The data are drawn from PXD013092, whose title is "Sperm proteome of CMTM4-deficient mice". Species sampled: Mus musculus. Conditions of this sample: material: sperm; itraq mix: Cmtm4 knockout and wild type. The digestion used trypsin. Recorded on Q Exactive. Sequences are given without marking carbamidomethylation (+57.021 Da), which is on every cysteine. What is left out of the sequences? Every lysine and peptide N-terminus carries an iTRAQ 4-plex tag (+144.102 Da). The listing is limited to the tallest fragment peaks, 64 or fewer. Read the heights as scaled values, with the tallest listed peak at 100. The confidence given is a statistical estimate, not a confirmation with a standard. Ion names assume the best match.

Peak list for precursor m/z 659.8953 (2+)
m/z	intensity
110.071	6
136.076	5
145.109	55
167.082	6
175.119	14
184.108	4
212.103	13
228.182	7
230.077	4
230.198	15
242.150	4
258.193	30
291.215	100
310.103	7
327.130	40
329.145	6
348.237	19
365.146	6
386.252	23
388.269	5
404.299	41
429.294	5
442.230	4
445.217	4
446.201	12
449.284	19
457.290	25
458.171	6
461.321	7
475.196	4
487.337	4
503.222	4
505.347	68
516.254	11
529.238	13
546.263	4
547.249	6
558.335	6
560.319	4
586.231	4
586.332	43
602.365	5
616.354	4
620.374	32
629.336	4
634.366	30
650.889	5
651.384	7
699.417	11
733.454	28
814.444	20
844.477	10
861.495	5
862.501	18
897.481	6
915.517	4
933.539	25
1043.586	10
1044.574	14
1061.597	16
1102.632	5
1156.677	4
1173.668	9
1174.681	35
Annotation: y1+ +K at 291.215, y2+ +L at 404.299, y3+ +T at 505.347, y4+ +D at 620.374, y5+ +I at 733.454, y6+ +E at 862.501, y7+ +A at 933.539, y8+ +Q at 1061.597, b1+ +L at 258.193, b2+ +Q at 386.252, b3+ +A at 457.290, b4+ +E at 586.332, b5+ +I at 699.417, b6+ +D at 814.444, y3-H2O+ at 487.337, y4-H2O+ at 602.365, y8-H2O+ at 1043.586, y8-NH3+ at 1044.574, b7-H2O+ at 897.481, a1+ at 230.198, a3+ at 429.294, a4+ at 558.335, precursor-H2O++ at 650.889, precursor-NH3++ at 651.384, internal-QAE at 329.145, internal-QAEI at 442.230, intact tag at 145.109
Sequence: LQAEIDTLK
Chance of being right: 99%
Chemical formula: C53[13C]6H103N13[15N]2O18 | Share of listed intensity explained: 64% | Bond coverage: 8 of 8 | Precursor neutral mass: 1317.776 Da